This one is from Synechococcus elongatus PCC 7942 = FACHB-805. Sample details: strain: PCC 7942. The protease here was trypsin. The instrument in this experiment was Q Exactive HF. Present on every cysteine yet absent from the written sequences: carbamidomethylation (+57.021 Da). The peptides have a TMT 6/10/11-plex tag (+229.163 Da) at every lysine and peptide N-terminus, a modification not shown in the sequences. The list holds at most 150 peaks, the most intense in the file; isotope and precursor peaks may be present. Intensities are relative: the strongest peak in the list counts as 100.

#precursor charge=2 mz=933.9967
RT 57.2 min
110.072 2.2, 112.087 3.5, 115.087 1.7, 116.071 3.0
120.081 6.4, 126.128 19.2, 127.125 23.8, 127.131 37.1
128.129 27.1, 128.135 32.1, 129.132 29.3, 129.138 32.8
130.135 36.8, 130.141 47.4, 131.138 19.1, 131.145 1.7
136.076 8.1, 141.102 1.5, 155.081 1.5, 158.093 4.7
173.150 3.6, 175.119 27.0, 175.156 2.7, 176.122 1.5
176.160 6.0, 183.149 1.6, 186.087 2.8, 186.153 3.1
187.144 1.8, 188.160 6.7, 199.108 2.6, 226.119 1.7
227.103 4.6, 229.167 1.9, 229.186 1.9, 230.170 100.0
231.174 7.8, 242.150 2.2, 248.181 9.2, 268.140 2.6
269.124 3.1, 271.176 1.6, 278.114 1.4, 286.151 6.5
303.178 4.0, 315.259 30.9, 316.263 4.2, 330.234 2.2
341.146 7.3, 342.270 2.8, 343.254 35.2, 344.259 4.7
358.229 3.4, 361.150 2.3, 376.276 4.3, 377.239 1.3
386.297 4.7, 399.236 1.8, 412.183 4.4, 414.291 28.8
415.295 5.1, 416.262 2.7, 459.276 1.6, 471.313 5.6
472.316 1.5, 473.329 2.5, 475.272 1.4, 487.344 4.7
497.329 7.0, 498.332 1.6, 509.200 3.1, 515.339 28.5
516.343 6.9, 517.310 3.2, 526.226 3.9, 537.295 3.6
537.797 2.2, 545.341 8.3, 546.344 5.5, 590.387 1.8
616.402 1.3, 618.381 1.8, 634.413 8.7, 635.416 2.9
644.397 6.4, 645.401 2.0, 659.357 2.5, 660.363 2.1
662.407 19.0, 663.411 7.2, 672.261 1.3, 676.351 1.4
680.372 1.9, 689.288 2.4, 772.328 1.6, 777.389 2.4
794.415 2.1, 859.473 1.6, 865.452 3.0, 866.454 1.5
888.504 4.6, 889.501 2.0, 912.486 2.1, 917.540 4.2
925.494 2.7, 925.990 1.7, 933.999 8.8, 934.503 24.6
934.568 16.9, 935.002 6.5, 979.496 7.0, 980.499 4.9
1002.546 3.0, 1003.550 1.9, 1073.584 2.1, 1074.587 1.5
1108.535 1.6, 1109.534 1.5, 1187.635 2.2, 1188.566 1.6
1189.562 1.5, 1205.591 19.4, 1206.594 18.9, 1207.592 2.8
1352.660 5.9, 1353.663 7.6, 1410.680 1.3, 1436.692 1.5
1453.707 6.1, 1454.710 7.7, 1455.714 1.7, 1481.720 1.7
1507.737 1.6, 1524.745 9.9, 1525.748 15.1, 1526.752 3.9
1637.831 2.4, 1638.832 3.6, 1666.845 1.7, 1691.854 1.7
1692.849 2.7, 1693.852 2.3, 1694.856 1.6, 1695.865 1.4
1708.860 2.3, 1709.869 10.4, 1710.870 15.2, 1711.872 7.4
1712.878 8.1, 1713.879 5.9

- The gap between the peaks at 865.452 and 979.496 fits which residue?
  Gap: 114.044 | Match: asparagine (N) | Residue mass: 114.043

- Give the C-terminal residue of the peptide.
  Arginine, symbol R.

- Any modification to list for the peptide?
  Modifications to report: none.

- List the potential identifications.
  {"IATFPENANYTIQR": 0.99}

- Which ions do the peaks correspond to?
  175.119 y1 +R, 303.178 y2 +Q, 416.262 y3 +I, 517.310 y4 +T, 680.372 y5 +Y, 794.415 y6 +N, 865.452 y7 +A, 979.496 y8 +N, 1108.535 y9 +E, 1205.591 y10 +P, 1352.660 y11 +F, 1453.707 y12 +T, 1524.745 y13 +A, 343.254 b1 +I, 414.291 b2 +A, 515.339 b3 +T, 662.407 b4 +F, 888.504 b6 +PE, 1002.546 b7 +N, 1073.584 b8 +A, 1187.635 b9 +N, 158.093 y1-NH3, 286.151 y2-NH3, 399.236 y3-NH3, 777.389 y6-NH3, 1188.566 y10-NH3, 1436.692 y12-NH3, 497.329 b3-H2O, 644.397 b4-H2O, 315.259 a1, 386.297 a2, 487.344 a3, 634.413 a4, 925.494 precursor-NH3 2+, 933.999 precursor 2+, 186.087 int. NA, 199.108 int. PE-CO, 227.103 int. PE, 242.150 int. IQ, 278.114 int. NY, 341.146 int. PEN, 412.183 int. PENA, 526.226 int. PENAN, 689.288 int. PENANY, 112.087 R-NH3 immonium, 120.081 F immonium, 136.076 Y immonium, 230.170 whole tag, 126.128 reporter, 127.125 reporter, 127.131 reporter, 128.129 reporter, 128.135 reporter, 129.132 reporter, 129.138 reporter, 130.135 reporter, 130.141 reporter, 131.138 reporter, 131.145 reporter, 176.122 y1 M+1, 231.174 whole tag M+1, 316.263 a1 M+1, 344.259 b1 M+1, 415.295 b2 M+1, 498.332 b3-H2O M+1, 516.343 b3 M+1, 635.416 a4 M+1, 645.401 b4-H2O M+1, 663.411 b4 M+1, 866.454 y7 M+1, 889.501 b6 M+1, 925.990 precursor-NH3 2+ M+1, 980.499 y8 M+1, 1003.550 b7 M+1, 1074.587 b8 M+1, 1109.534 y9 M+1, 1189.562 y10-NH3 M+1, 1206.594 y10 M+1, 1207.592 y10 M+2, 1353.663 y11 M+1, 1454.710 y12 M+1, 1455.714 y12 M+2, 1525.748 y13 M+1, 1526.752 y13 M+2

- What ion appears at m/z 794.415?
  The ion at m/z 794.415 is y6, corresponding to the last 6 residues (NYTIQR), charge 1+.

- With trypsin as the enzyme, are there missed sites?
  None present.

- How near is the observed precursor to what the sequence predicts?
  We calculate m/z 933.9992, so the error is -2.7 ppm.

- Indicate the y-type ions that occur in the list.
  y1, y2, y3, y4, y5, y6, y7, y8, y9, y10, y11, y12 and y13.